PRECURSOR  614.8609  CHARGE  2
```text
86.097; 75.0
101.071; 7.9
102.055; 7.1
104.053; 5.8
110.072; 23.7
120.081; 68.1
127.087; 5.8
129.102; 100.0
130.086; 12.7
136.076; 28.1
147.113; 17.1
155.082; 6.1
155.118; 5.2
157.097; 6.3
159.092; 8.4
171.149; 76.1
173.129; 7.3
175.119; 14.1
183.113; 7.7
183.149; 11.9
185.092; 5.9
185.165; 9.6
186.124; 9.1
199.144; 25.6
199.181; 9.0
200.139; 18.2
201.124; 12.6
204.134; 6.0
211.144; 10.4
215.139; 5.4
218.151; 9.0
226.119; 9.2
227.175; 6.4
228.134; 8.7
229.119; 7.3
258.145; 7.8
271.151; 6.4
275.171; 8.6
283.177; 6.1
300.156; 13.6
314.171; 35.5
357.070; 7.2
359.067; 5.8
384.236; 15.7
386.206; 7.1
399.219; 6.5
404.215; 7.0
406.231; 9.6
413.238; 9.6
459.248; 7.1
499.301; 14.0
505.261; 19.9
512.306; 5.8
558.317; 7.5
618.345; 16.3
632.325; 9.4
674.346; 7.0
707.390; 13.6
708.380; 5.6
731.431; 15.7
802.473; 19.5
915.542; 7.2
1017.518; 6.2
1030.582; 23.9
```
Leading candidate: VVDLALLTEQK
Conf.: very strong, 99%
Modified residues: none; Formula: C55H97N13O18; Calculated monoisotopic mass: 1227.7075 Da; Cleavages seen: 9 of 10; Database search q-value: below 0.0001; Organism: Mus musculus; Observed mass: 1227.707 Da; Residues whose order the peaks leave open: none
Fragment matches: 147.113 [y1]; 275.171 [y2]; 404.215 [y3]; 505.261 [y4]; 618.345 [y5]; 731.431 [y6]; 802.473 [y7]; 915.542 [y8]; 1030.582 [y9]; 199.144 [b2]; 314.171 [b3]; 129.102 [y1-H2O]; 130.086 [y1-NH3]; 258.145 [y2-NH3]; 386.206 [y3-H2O]; 171.149 [a2]; 300.156 [DLA internal]; 413.238 [DLAL internal]; 86.097 [imm. L/I]; 101.071 [imm. Q]; 102.055 [imm. E]

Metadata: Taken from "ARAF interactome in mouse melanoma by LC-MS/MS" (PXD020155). The analysed material came from Mus musculus. Conditions of this sample: strain: NRAS-mutated mouse melanoma cells; material: cultured melanoma cells; medium: HAM F-12 with 10% fetal bovine serum; extract: anti-ARAF immunoprecipitation, on-bead tryptic digest. The proteins underwent trypsin digestion. Mass spectrometer Q Exactive HF-X, fragmentation HCD.